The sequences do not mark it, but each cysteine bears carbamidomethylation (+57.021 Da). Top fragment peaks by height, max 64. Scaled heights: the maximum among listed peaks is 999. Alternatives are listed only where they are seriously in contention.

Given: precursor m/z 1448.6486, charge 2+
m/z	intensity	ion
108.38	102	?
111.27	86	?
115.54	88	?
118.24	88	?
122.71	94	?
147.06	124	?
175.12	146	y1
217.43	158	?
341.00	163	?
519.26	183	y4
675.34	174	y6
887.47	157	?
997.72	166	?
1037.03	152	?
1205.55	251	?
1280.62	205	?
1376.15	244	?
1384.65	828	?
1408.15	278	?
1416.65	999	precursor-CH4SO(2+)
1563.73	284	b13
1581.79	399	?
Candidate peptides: {"VIDEQTYIDKKDDM(ox)M(ox)SNYGVQSER": 0.60}
Observed mass: 2895.283 Da

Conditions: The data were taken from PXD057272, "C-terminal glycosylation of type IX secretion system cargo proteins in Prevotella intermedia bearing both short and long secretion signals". Sample organism: Prevotella intermedia ATCC 25611 = DSM 20706. Experimental condition: strain: ATCC 25611; medium: brain-heart infusion and tryptic soy broth with hemin, vitamin K and cysteine; time: 24 h growth. The proteins were cleaved with trypsin. The spectra were recorded on Orbitrap Fusion Lumos.